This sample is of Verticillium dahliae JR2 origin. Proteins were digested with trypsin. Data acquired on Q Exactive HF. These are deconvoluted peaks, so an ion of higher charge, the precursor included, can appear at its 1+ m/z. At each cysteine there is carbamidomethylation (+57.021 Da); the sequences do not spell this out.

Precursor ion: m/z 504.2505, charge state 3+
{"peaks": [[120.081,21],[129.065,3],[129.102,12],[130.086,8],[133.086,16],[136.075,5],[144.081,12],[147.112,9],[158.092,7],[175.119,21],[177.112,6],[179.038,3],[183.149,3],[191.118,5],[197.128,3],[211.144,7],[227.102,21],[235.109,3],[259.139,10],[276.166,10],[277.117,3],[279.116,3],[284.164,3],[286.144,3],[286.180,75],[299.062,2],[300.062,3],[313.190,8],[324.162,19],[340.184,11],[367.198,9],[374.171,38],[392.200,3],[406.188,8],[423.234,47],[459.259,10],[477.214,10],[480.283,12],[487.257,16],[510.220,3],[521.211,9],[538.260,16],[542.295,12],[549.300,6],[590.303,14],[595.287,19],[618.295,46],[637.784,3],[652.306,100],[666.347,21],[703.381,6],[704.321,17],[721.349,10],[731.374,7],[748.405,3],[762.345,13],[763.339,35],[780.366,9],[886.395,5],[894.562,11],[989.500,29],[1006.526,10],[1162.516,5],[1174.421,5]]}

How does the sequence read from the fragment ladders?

With m/z 504.2505 and charge 3+, the precursor has a neutral mass of 1509.730 Da.

We read the y series from the C-terminus, starting from water plus a proton (19.018):
y1 175.119: +156.101 = R
y2 276.166: +101.047 = T
y3 423.234: +147.068 = F
y4 538.260: +115.026 = D
y5 595.287: +57.027 = G
y6 652.306: +57.019 = G
y7 780.366: +128.060 = Q
From the end of the y ladder to the whole peptide (MH+): 730.37 = a gap that this step does not resolve

The b series is read from the N-terminus and starts from a proton (1.007):
b2 211.144: +210.137 = perhaps L/I + P (order unknown)
b3 340.184: +129.040 = E
b4 487.257: +147.073 = F
b5 618.295: +131.038 = M
b6 731.374: +113.079 = L/I

The steps fix [210.137 Da]EFMLQGGDFTR, where a mass stands for residues that they leave open. Mass does not tell L from I, so L stands for either.

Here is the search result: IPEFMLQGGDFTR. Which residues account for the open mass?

210.137: IP, 210.137 by calculation
Peptide mass: 1509.729 Da (calculated).

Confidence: near certain, 99%
Ion assignments: immonium F 120.081, y1-NH3 158.092, y1 175.119, a2 183.149, b2 211.144, PE internal 227.102, y2-NH3 259.139, y2 276.166, EF internal 277.117, FM internal 279.116, b3 340.184, PEF internal 374.171, FML internal 392.200, y3 423.234, a4 459.259, b4 487.257, y4 538.260, a5 590.303, y5 595.287, b5 618.295, y6 652.306, a6 703.381, b6 731.374, y7-H2O 762.345, y7-NH3 763.339, y7 780.366